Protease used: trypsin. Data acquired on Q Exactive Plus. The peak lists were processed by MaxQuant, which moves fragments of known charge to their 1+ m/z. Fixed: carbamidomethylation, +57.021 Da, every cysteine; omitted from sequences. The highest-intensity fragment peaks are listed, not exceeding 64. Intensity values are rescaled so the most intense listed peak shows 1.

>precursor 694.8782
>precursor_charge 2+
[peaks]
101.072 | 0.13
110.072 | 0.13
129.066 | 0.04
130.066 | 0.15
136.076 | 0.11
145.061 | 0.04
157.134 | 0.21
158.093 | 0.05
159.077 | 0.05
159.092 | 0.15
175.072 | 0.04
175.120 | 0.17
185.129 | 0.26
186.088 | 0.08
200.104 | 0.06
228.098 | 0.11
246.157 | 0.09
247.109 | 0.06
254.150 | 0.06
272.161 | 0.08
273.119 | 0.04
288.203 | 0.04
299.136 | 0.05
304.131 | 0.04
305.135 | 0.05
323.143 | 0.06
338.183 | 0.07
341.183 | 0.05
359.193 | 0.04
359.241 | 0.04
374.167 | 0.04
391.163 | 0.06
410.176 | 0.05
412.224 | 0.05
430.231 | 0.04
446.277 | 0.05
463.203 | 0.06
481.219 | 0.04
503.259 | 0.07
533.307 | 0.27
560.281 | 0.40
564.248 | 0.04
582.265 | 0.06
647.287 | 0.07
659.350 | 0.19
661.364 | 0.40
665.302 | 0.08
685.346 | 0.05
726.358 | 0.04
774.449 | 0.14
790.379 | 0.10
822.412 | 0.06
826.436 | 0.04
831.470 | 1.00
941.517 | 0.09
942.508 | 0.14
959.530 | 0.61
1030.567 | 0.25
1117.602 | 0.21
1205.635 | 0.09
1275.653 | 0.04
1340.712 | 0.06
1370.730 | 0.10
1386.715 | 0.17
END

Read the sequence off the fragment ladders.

Neutral precursor mass: 1387.742 Da, from m/z 694.8782 at charge 2+.

Stepping through the y ions from the C-terminus, beginning from water plus a proton (19.018):
y1 175.120: +156.102 = R
y2 288.203: +113.083 = L/I
y3 359.241: +71.038 = A
y4 446.277: +87.036 = S
y5 533.307: +87.030 = S
y6 661.364: +128.057 = Q
y7 774.449: +113.085 = L/I
y8 831.470: +57.021 = G
y9 959.530: +128.060 = Q
y10 1030.567: +71.037 = A
y11 1117.602: +87.035 = S
Intact peptide (MH+) less the final y ion: 271.15 = a mass that would fit D + R

Here is the b series, read from the N-terminus and starting from a proton (1.007):
b2 185.129: +184.122 = a mass that would fit A + L/I
b3 272.161: +87.032 = S
b4 359.193: +87.032 = S
b5 430.231: +71.038 = A

Sequence with mass gaps: [gap 184.122]SSAQGLQSSALR. Each L may be isoleucine.

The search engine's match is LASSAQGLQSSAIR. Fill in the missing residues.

LA accounts for the 184.122 gap (calc. 184.121).
Total: 1387.742 Da calculated, 1387.742 Da from the precursor.

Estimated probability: 99%
Fragment annotation:
175.120: y_1 +R
288.203: y_2 +I
359.241: y_3 +A
446.277: y_4 +S
533.307: y_5 +S
661.364: y_6 +Q
774.449: y_7 +L
831.470: y_8 +G
959.530: y_9 +Q
1030.567: y_10 +A
1117.602: y_11 +S
185.129: b_2 +LA
272.161: b_3 +S
359.193: b_4 +S
430.231: b_5 +A
158.093: y_1-NH3
941.517: y_9-H2O
942.508: y_9-NH3
254.150: b_3-H2O
341.183: b_4-H2O
412.224: b_5-H2O
157.134: a_2
159.077: int(AS)
175.072: int(SS)
186.088: int(QG)
200.104: int(AQ)
374.167: int(SSAQ)
101.072: immonium Q